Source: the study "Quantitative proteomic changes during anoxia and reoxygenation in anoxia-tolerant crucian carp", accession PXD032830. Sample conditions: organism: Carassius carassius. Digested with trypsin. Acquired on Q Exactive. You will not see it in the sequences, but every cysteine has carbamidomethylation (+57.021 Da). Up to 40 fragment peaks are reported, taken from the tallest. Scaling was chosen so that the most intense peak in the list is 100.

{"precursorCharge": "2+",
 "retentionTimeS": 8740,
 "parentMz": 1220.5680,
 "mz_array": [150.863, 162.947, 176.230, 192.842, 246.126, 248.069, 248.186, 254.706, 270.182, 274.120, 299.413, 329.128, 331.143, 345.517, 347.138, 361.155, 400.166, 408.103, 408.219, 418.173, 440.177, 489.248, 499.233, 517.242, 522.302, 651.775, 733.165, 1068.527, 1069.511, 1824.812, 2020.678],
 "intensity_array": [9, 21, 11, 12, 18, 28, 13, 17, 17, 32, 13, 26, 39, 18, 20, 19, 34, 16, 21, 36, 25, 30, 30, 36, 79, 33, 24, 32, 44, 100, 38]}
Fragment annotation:
522.302: y4+
1824.812: y17+
347.138: b3+ +VSC
517.242: b5+ +LG
329.128: b3-H2O+
499.233: b5-H2O+
489.248: a5+
270.182: internal-LGV
331.143: internal-CLG
361.155: internal-SCL
418.173: internal-SCLG
Interpretation: VSCLGVPDDGMAVATGSWDSFLR
Estimated probability: 60%